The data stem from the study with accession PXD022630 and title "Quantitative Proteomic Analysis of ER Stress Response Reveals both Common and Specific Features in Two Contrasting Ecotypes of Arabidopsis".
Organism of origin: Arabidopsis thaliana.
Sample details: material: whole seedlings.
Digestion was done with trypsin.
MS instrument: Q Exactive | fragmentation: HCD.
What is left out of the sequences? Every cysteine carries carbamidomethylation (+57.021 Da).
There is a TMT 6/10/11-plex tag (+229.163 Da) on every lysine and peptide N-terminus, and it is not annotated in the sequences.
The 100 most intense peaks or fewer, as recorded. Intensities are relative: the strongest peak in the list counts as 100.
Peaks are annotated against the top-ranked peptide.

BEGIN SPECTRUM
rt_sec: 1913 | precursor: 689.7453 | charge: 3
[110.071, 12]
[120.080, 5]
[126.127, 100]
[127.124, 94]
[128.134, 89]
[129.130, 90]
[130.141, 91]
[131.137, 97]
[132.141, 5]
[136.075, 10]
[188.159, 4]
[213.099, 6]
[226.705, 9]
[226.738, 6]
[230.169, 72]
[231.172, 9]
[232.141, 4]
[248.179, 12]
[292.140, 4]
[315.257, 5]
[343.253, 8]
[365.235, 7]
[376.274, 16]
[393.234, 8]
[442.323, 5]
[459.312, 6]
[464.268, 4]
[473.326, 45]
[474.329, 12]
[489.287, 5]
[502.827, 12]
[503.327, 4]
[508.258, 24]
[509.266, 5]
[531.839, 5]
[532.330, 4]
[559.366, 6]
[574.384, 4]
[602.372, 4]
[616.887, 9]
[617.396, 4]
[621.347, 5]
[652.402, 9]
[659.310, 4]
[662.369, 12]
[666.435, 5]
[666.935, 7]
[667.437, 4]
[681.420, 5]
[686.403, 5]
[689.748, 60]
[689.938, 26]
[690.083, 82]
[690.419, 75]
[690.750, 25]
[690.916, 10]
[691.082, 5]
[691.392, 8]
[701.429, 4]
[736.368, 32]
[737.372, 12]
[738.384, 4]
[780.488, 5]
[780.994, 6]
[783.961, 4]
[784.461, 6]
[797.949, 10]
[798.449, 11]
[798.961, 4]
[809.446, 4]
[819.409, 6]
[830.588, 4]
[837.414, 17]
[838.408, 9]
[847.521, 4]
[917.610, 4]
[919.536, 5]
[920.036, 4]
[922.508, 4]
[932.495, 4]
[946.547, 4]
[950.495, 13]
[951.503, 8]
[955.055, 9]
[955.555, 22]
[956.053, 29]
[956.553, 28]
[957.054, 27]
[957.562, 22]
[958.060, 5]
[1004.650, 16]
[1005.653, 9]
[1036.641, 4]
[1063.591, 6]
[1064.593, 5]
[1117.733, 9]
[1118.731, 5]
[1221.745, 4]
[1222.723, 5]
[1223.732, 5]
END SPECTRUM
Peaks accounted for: 376.274 (y1), 473.326 (y2), 830.588 (y3), 917.610 (y4), 459.312 (y4^2+), 1004.650 (y5), 502.827 (y5^2+), 1117.733 (y6), 559.366 (y6^2+), 666.435 (y8^2+), 780.488 (y10^2+), 393.234 (b1), 508.258 (b2), 621.347 (b3), 736.368 (b4), 837.414 (b5), 950.495 (b6), 1063.591 (b7), 797.949 (b10^2+), 819.409 (b5-H2O), 932.495 (b6-H2O), 365.235 (a1), 922.508 (a6), 689.748 (precursor^3+), 532.330 (internal SSK), 136.075 (imm Y), 230.169 (cleaved tag), 126.127 (reporter ion), 127.124 (reporter ion), 128.134 (reporter ion), 129.130 (reporter ion), 130.141 (reporter ion), 131.137 (reporter ion), 132.141 (reporter ion iso1), 231.172 (cleaved tag iso1), 474.329 (y2 iso1), 503.327 (y5^2+ iso1), 509.266 (b2 iso1), 666.935 (y8^2+ iso1), 667.437 (y8^2+ iso2), 690.083 (precursor^3+ iso1), 690.419 (precursor^3+ iso2), 690.750 (precursor^3+ iso3), 737.372 (b4 iso1), 738.384 (b4 iso2), 780.994 (y10^2+ iso1), 798.449 (b10^2+ iso1), 798.961 (b10^2+ iso2), 838.408 (b5 iso1), 951.503 (b6 iso1), 1005.653 (y5 iso1), 1064.593 (b7 iso1), 1118.731 (y6 iso1)
Top hit: YDLN[Deamidated]TIISSKPK
Confidence: 0.99
Bond coverage: 11 of 11; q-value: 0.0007; Neutral mass: 2066.214 Da